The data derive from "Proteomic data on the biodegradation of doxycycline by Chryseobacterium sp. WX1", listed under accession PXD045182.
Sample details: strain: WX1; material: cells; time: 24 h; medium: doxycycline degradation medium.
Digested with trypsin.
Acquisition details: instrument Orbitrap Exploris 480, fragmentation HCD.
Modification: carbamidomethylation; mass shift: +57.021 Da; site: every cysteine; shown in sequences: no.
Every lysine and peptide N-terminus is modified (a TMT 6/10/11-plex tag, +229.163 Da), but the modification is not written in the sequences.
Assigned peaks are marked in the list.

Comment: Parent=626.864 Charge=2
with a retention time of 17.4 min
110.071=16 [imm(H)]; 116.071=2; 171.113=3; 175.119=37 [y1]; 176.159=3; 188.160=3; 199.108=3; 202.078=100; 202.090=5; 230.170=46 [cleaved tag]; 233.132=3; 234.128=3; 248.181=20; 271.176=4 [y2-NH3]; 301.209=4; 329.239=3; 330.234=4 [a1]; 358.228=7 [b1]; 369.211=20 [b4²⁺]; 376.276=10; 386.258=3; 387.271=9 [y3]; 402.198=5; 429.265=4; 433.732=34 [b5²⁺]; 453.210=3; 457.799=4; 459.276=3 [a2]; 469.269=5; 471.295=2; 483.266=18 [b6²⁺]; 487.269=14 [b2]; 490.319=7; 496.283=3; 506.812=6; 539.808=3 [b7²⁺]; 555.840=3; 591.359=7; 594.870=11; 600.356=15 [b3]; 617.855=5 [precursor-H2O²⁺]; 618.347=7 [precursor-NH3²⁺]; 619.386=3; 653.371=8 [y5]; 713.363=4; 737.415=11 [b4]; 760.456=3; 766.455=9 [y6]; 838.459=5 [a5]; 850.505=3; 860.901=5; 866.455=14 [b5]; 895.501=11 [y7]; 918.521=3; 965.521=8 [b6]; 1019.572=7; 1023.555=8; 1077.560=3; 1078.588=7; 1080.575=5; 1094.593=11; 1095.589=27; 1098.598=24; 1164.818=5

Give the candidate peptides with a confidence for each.
QEIHEVIR
Posterior probability: 99%